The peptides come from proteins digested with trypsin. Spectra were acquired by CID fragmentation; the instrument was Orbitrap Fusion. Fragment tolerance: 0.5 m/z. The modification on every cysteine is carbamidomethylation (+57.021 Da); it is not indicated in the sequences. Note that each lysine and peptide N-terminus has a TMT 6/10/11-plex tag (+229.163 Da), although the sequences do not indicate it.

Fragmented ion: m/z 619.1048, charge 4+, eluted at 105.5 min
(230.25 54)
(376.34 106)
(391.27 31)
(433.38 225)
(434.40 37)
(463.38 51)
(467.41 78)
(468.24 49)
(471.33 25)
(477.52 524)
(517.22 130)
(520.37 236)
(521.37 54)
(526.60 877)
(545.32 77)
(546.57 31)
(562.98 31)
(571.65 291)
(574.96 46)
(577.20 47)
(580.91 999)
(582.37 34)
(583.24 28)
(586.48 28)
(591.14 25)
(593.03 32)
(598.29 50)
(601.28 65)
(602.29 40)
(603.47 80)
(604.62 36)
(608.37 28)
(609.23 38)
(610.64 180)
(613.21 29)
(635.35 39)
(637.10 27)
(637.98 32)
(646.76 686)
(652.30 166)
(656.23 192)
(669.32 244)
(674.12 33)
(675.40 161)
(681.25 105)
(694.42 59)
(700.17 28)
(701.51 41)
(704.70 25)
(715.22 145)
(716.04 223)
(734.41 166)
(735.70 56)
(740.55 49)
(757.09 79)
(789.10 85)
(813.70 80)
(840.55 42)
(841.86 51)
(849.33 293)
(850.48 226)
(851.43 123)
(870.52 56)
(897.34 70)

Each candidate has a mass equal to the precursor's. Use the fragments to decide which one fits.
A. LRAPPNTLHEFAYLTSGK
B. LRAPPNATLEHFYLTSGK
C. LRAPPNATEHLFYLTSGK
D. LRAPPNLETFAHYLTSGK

Option B. The b and y ions that match come to 15 for A, 20 for B, 16 for C and 14 for D.

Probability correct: 0.99
Assigned peaks:
376.34 → y1
433.38 → y2
520.37 → y3
734.41 → y5
656.23 → y9^2
646.76 → b10^2
477.52 → b11^3
789.10 → b12^2
526.60 → b12^3
870.52 → b13^2
580.91 → b13^3
652.30 → b15^3
681.25 → b16^3
603.47 → y4-H2O or y14^3
434.40 → y2 M+1
521.37 → y3 M+1